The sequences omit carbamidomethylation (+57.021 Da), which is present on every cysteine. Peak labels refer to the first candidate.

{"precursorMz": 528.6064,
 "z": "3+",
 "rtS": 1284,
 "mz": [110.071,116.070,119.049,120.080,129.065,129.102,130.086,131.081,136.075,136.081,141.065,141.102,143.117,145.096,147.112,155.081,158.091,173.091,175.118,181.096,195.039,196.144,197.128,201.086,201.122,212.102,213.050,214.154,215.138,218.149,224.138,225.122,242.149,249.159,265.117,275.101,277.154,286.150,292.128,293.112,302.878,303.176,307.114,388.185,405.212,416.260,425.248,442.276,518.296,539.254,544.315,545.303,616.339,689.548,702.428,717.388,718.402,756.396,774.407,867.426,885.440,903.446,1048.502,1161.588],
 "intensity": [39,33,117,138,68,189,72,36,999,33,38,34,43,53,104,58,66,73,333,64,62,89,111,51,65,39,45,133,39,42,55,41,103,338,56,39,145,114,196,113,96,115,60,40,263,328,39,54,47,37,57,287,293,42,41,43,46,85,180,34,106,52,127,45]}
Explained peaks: 175.118: y1, 303.176: y2, 416.260: y3, 545.303: y4, 616.339: y5, 717.388: y6, 774.407: y7, 903.446: y8, 277.154: b2, 405.212: b3, 518.296: b4, 867.426: b7, 158.091: y1-NH3, 286.150: y2-NH3, 756.396: y7-H2O, 885.440: y8-H2O, 1048.502: y9-H2O, 1161.588: y10-H2O, 388.185: b3-NH3, 249.159: a2, 145.096: internal TA-CO, 155.081: internal TA-H2O, 173.091: internal TA, 201.086: internal AQ[Deamidated], 214.154: internal QI-CO, 242.149: internal QI, 265.117: internal YE-CO, 275.101: internal YE-H2O, 292.128: internal YQ, 293.112: internal YE, 136.075: immonium Y
Top candidate: IYQIYEGTAQ[Deamidated]IQR
Reliability: 99%
PTMs: deamidation on Q10 | Calculated mass: 1582.7991 Da | Precursor error: -1.1 ppm | Share of listed intensity explained: 70% | Bond coverage: 11 of 12 | Protein's organism: Mus musculus | Neutral mass: 1582.797 Da | Order taken from the database: I1-Y2

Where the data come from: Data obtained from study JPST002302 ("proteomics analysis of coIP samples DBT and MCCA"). Sample from Mus musculus. Sample details: genotype: wild type; treatment: IgG control pull-down. Peptides were generated by digestion with trypsin. Setup: Q Exactive, HCD.